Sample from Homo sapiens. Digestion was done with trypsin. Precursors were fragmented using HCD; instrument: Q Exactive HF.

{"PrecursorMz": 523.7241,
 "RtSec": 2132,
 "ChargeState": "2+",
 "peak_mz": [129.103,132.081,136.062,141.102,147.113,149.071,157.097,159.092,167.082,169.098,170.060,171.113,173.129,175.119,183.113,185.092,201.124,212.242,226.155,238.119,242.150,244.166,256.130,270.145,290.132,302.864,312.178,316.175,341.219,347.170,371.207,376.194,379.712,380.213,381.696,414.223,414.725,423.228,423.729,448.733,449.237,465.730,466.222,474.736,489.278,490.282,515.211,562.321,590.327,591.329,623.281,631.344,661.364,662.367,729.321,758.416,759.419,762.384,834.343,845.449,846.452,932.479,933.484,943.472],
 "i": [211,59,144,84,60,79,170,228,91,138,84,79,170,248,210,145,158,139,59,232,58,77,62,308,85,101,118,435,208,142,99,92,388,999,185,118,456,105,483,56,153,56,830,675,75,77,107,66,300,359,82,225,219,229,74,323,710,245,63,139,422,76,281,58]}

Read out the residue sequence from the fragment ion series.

The 2+ precursor at m/z 523.7241 corresponds to a neutral mass of 1045.434 Da.

y ions, from the C-terminus, starting at water plus a proton (19.018):
y1 175.119: +156.101 = R
y2 312.178: +137.059 = H
y3 449.237: +137.059 = H
y4 562.321: +113.084 = L/I
y5 729.321: +167.000 = S(+79.97)
Whole peptide (MH+) minus the last y ion: 317.12 = maybe M + W; order not shown

Combined: <gap 317.12>S[Phospho]LHHR. These steps give only the mass of each gap. Leu and Ile weigh the same, so both are written L.

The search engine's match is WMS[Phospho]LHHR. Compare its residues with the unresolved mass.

WM weighs 317.120, for the gap of 317.12.
The whole peptide comes to 1045.432 Da, against 1045.434 measured.

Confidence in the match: secure
Explained peaks: {"precursor-H3PO4++": 474.736, "y5-H3PO4++": 316.175, "y1": 175.119, "y6-H3PO4": 762.384, "imm W": 159.092, "y5-H3PO4": 631.344, "y6-H3PO4++": 381.696, "y3": 449.237, "y2": 312.178, "precursor-NH3++": 515.211, "a2": 290.132, "y5": 729.321, "y4": 562.321}
Likely interfering peptide: LSSPATLNSR, charge 2, m/z 523.29; its peaks: b2 201.124, y3 376.194, y4 489.278, y5 590.327, y6 661.364, y7 758.416, y8 845.449, y9 932.479